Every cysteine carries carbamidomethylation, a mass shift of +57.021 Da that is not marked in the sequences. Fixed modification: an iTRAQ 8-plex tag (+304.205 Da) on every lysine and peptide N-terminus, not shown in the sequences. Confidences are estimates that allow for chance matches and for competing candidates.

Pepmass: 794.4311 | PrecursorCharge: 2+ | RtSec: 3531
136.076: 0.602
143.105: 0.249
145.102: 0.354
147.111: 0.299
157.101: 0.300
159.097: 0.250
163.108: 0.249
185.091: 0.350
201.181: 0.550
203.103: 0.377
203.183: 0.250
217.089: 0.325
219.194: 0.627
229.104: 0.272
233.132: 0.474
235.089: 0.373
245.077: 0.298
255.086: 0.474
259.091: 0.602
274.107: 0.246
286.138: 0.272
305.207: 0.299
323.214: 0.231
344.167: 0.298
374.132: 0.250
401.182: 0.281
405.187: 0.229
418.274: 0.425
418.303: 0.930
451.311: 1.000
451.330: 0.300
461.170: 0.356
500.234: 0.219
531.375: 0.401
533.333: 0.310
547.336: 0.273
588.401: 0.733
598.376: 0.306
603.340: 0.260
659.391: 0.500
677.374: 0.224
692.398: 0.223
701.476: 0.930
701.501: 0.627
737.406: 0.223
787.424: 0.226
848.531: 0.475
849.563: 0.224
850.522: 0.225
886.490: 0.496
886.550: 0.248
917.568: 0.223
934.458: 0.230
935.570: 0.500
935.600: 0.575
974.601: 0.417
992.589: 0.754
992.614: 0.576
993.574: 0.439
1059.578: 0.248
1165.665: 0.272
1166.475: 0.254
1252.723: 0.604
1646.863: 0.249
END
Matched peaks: Imm-Y = 136.08 | y2 = 235.09 | b1 = 418.30 | b2 = 531.38 | b3 = 588.40 | b4 = 701.48 | b6-H2O = 917.57 | b6 = 935.60 | b7-H2O = 974.60 | b7 = 992.61 | b9 = 1252.72
Proposed sequence: LLGLFSGPYTTD
Reliability: 0.99
Modified residues: only the fixed ones
Formula: C67[13C]7H114N15[15N]O22
Share of listed intensity explained: 26%
Cleavages seen: 8 of 11
Neutral mass: 1586.848 Da
Cleavage: one end was not made by the enzyme

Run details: Sample from Arachis hypogaea. Recorded for this sample: run type: fraction series; material: shell; extract: high-pH reversed-phase peptide fraction; itraq channels: mixed treatment conditions. The proteins were cleaved with trypsin. Data were collected on TripleTOF 5600.